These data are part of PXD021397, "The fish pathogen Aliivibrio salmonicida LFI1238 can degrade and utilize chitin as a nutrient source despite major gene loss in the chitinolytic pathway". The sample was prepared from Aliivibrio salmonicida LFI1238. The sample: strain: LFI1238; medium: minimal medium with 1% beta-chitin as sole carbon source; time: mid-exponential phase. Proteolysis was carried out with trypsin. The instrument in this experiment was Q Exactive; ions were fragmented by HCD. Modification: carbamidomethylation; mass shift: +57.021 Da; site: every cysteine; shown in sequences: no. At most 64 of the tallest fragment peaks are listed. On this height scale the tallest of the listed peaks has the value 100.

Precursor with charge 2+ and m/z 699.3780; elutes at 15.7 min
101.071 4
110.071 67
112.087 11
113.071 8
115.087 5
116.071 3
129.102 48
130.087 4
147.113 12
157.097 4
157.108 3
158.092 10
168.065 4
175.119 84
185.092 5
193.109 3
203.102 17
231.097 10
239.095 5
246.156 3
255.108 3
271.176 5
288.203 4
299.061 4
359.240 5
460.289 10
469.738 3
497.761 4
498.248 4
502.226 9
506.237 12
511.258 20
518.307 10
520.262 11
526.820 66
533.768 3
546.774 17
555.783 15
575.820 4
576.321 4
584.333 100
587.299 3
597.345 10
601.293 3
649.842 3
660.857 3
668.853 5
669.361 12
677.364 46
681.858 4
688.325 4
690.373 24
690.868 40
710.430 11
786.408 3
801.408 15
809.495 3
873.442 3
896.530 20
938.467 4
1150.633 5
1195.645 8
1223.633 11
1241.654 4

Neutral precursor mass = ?
1396.741 Da, from (m/z − 1.00728) × 2.

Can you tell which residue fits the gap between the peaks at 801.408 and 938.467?
With a residue mass of 137.059, histidine (H) matches the gap of 137.059.

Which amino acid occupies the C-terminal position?
R, that is, arginine.

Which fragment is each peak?
y1 +R at 175.119; y2 +L at 288.203; y3 +A at 359.240; y4 +T at 460.289; y5 +H at 597.345; y6 +L at 710.430; y7 +V at 809.495; y8 +S at 896.530; y9++ +R at 526.820; y10++ +D at 584.333; b2 +TE at 231.097; b4 +DR at 502.226; b6 +SV at 688.325; b7 +L at 801.408; b8 +H at 938.467; b8++ at 469.738; b9++ +T at 520.262; b10++ +A at 555.783; b11 +L at 1223.633; y1-H2O at 157.108; y1-NH3 at 158.092; y2-NH3 at 271.176; y9-NH3++ at 518.307; y10-NH3 at 1150.633; y10-NH3++ at 575.820; b9-H2O++ at 511.258; b10-H2O++ at 546.774; a2 at 203.102; a11 at 1195.645; parent-H2O++ at 690.373; parent-NH3++ at 690.868; Imm-H at 110.071; Imm-R-NH3 at 112.087; y10-NH3++ isotope at 576.321

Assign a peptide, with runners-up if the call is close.
TEDRSVLHTALR, very strong, 99%

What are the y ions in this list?
y1, y2, y3, y4, y5, y6, y7, y8, y9 and y10.

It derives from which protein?
Glucose-6-phosphate isomerase (pgi, B6ELK8), residues 92 to 103.